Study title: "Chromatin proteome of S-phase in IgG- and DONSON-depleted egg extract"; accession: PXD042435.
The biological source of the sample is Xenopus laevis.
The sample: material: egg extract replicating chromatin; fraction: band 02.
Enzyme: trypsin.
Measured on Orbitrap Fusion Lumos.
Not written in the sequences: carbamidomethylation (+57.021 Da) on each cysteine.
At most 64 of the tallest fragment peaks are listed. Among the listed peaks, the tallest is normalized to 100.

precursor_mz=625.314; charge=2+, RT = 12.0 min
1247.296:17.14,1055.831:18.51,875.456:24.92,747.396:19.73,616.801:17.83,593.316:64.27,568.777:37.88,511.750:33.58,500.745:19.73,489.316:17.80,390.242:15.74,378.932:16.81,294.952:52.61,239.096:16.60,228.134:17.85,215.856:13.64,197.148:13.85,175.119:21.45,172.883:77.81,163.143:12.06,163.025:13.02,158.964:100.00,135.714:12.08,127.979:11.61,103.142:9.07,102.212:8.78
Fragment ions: 175.119 -> y1+; 228.134 -> b2+; 390.242 -> y3+; 489.316 -> y4+; 511.750 -> y8++; 568.777 -> y9++; 593.316 -> precursor-CH4SO++; 616.801 -> precursor-NH3++; 747.396 -> y6+; 875.456 -> y7+
First choice: LNM(+15.99)QEEVSKR
Estimated probability: 0.99
PTMs: oxidation on M3
Chemical formula: C50H88N16O19S
Calculated mass: 1248.6132 Da
Bonds covered: 7 of 9
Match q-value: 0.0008
Precursor neutral mass: 1248.613 Da